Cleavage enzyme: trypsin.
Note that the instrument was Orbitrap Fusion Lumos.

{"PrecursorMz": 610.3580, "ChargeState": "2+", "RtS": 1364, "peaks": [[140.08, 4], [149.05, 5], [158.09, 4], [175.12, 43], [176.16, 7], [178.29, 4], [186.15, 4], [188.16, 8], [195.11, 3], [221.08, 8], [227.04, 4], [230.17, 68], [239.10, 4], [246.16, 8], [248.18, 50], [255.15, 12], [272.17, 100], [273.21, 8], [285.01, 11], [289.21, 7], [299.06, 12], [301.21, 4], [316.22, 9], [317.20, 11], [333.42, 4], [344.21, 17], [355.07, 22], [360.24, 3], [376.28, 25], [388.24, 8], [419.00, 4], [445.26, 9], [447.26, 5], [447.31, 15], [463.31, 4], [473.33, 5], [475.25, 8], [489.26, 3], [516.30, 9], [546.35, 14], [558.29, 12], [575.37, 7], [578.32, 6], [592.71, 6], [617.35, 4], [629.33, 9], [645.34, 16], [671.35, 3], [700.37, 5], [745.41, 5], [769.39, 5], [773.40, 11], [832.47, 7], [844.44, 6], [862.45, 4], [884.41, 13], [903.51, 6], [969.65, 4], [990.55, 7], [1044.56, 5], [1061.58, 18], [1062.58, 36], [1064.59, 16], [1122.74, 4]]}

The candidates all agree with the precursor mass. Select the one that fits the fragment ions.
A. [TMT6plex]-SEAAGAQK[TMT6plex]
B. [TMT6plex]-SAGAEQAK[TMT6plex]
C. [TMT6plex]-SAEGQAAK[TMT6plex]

[TMT6plex]-SAGAEQAK[TMT6plex], candidate B. Matches among the b and y ions: 6 for A, 12 for B and 8 for C.

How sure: 99%
Fragment matches:
376.28: y1
447.31: y2
575.37: y3
832.47: y6
903.51: y7
317.20: b1
388.24: b2
445.26: b3
516.30: b4
645.34: b5
773.40: b6
844.44: b7
289.21: a1
360.24: a2
617.35: a5
745.41: a6
230.17: whole tag